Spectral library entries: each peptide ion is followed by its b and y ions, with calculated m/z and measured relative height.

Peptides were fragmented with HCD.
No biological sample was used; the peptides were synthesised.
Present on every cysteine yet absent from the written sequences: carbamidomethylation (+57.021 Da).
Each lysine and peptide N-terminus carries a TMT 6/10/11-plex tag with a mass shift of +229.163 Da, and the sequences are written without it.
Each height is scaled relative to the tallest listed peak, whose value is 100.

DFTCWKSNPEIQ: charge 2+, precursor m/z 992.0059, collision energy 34
-----
147.0764,"11" (y1+)
260.1605,"12" (y2+)
345.1971,"35" (b1+)
486.2558,"15" (y4+)
492.2656,"10" (b2+)
593.3132,"9" (b3+)
600.2988,"1" (y5+)
648.8442,"21" (b6++)
692.3602,"15" (b7++)
749.3817,"75" (b8++)
753.3439,"11" (b4+)
797.9080,"11" (b9++)
862.4293,"100" (b10++)
918.9714,"29" (b11++)
939.4232,"7" (b5+)
1044.5887,"4" (y7+)
1230.6680,"3" (y8+)
1296.6812,"5" (b6+)
1383.7131,"2" (b7+)
1390.6986,"2" (y9+)
1491.7463,"1" (y10+)
1497.7561,"7" (b8+)
1638.8147,"1" (y11+)
-----

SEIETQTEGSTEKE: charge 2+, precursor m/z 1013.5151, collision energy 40
-----
317.2022,"30" (b1+)
446.2448,"100" (b2+)
505.3183,"32" (y2+)
559.3289,"32" (b3+)
634.3609,"12" (y3+)
688.3715,"43" (b4+)
735.4086,"10" (y4+)
789.4192,"14" (b5+)
822.4406,"6" (y5+)
879.4621,"20" (y6+)
917.4777,"12" (b6+)
939.9885,"1" (b13++)
1008.5047,"7" (y7+)
1018.5255,"5" (b7+)
1109.5524,"8" (y8+)
1147.5680,"5" (b8+)
1204.5895,"2" (b9+)
1237.6110,"2" (y9+)
1338.6586,"3" (y10+)
1467.7012,"1" (y11+)
-----

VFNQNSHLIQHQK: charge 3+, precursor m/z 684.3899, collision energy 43
-----
321.2003,"15" (y3++)
329.2386,"58" (b1+)
376.2757,"91" (y1+)
476.3070,"36" (b2+)
504.3343,"100" (y2+)
528.7748,"37" (b7++)
585.3169,"11" (b8++)
590.3500,"40" (b3+)
641.3932,"63" (y3+)
718.4086,"46" (b4+)
769.4518,"22" (y4+)
832.4515,"59" (b5+)
882.5359,"23" (y5+)
919.4835,"81" (b6+)
995.6199,"7" (y6+)
1056.5424,"9" (b7+)
1169.6265,"5" (b8+)
1282.7106,"4" (b9+)
-----

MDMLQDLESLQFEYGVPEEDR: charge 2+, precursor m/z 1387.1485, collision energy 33
-----
175.1190,"39" (y1+)
290.1459,"19" (y2+)
361.2107,"17" (b1+)
419.1885,"13" (y3+)
476.2376,"77" (b2+)
607.2781,"30" (b3+)
645.2839,"100" (y5+)
720.3622,"36" (b4+)
744.3522,"8" (y6+)
801.3737,"28" (y7+)
848.4208,"28" (b5+)
963.4477,"81" (b6+)
964.4371,"51" (y8+)
1076.5317,"17" (b7+)
1093.4796,"12" (y9+)
1205.5743,"23" (b8+)
1240.5481,"15" (y10+)
1292.6064,"13" (b9+)
1368.6067,"11" (y11+)
1405.6904,"7" (b10+)
1481.6907,"4" (y12+)
1533.7490,"10" (b11+)
1568.7228,"10" (y13+)
1680.8175,"4" (b12+)
1697.7654,"4" (y14+)
1809.8600,"4" (b13+)
1810.8494,"13" (y15+)
1925.8763,"3" (y16+)
-----

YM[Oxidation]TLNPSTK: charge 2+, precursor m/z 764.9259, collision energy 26
-----
376.2757,"28" (y1+)
393.2336,"36" (b1+)
477.3234,"13" (y2+)
540.2689,"18" (b2+)
564.3555,"3" (y3+)
641.3166,"11" (b3+)
661.4082,"100" (y4+)
754.4007,"40" (b4+)
775.4511,"57" (y5+)
868.4436,"70" (b5+)
888.5352,"15" (y6+)
989.5829,"19" (y7+)
1136.6183,"24" (y8+)
1153.5760,"11" (b8+)
-----

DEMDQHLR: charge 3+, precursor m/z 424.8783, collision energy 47
-----
175.1190,"100" (y1+)
213.1346,"17" (y3++)
288.2030,"60" (y2+)
345.1971,"93" (b1+)
425.2619,"18" (y3+)
474.2397,"71" (b2+)
553.3205,"5" (y4+)
605.2802,"7" (b3+)
668.3475,"3" (y5+)
720.3072,"15" (b4+)
-----